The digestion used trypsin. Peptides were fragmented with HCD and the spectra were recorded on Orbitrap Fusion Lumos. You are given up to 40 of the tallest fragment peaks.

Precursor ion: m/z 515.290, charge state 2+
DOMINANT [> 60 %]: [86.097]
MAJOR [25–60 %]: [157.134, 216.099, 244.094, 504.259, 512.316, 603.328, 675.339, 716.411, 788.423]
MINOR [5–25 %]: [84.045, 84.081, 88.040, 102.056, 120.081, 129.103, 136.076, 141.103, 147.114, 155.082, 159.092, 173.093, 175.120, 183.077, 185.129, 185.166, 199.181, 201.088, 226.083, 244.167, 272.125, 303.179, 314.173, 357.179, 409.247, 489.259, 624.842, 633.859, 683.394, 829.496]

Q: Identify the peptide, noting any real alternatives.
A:
  EAIIVGNWK (prob. 0.99)

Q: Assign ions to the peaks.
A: y_1 (147.114), y_4 (504.259), y_5 (603.328), y_6 (716.411), y_7 (829.496), b_2 (201.088), b_3 (314.173), y_1-H2O (129.103), b_2-H2O (183.077), b_4-H2O (409.247), a_1 (102.056), a_2 (173.093), imm(E-H2O) (84.045), imm(K-NH3) (84.081), imm(L/I) (86.097), imm(W) (159.092)

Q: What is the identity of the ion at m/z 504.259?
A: mz=504.259; ion=y_4; description=the last 4 residues (GNWK), charge 1+

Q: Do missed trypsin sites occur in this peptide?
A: No.

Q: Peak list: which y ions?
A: y1, y4, y5, y6 and y7.

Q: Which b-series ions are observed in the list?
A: b2 and b3.